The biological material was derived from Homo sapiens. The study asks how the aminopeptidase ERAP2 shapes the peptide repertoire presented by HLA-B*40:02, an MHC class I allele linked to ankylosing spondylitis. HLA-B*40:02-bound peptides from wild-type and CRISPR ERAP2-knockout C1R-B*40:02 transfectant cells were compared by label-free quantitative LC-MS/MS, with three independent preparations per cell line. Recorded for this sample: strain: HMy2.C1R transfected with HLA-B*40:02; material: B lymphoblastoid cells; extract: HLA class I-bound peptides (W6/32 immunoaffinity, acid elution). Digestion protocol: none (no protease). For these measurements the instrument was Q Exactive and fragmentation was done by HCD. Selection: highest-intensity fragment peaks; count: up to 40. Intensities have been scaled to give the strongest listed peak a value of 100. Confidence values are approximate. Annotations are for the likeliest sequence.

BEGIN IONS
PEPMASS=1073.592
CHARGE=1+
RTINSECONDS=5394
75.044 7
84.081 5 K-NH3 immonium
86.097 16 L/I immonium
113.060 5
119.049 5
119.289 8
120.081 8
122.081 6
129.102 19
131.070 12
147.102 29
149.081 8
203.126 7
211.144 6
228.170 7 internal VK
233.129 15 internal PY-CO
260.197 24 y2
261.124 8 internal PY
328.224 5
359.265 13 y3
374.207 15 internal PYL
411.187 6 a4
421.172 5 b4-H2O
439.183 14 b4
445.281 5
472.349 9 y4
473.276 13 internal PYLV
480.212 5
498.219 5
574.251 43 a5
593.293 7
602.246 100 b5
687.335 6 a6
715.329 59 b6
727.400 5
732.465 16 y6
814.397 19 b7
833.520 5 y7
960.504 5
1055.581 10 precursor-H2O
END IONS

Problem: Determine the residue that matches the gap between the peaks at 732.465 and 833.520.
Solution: The peaks are 101.055 apart, matching threonine (T) with residue mass 101.048.

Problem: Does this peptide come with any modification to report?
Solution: Yes, cyclisation to pyroglutamate on the N-terminus.

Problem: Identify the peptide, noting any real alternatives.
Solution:
* (-17.03)-QETPYLVKL 0.99

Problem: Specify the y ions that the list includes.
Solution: y2, y3, y4, y6 and y7.

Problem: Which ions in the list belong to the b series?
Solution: b4, b5, b6 and b7.